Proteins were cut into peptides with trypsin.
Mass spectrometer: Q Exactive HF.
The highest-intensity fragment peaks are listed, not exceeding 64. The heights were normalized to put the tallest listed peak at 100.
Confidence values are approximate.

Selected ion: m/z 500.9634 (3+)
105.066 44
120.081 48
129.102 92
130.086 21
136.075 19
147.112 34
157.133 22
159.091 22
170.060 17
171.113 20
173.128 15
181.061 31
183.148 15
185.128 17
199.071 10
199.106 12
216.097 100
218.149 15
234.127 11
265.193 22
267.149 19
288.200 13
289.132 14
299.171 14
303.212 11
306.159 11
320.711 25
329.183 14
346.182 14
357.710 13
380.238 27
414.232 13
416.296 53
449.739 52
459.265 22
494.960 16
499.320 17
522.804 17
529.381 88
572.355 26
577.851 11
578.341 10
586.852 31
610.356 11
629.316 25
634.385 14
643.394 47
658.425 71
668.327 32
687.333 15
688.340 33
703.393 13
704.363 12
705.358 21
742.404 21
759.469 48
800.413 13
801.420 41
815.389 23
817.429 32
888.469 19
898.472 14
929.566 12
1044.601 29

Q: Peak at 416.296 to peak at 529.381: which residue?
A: The match is leucine or isoleucine (L/I): gap 113.085, residue mass 113.084.

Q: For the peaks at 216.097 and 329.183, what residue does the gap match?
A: Gap 113.086: leucine or isoleucine (L/I), residue mass 113.084.

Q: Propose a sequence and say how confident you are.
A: SQIKDGLTEILRK
Confidence in the match: near certain, 99%

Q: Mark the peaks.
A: {"y1-H2O": 129.10, "y1-NH3": 130.09, "y1": 147.11, "internal GL": 171.11, "b2-NH3": 199.07, "b2": 216.10, "y4²⁺": 265.19, "y2": 303.21, "b6-H2O²⁺": 306.16, "y5-H2O²⁺": 320.71, "b3": 329.18, "y6²⁺": 380.24, "internal IKDG": 414.23, "y3": 416.30, "prec-H2O³⁺": 494.96, "y9²⁺": 522.80, "y4": 529.38, "y10-H2O²⁺": 577.85, "y10-NH3²⁺": 578.34, "y10²⁺": 586.85, "b6": 629.32, "y11-H2O²⁺": 634.39, "y11²⁺": 643.39, "y5": 658.43, "b7": 742.40, "y6": 759.47, "y8": 929.57, "y9": 1044.60}

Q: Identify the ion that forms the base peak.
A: The peak at m/z 216.097 is the ion b2, which here means the first 2 residues (SQ), charge 1+.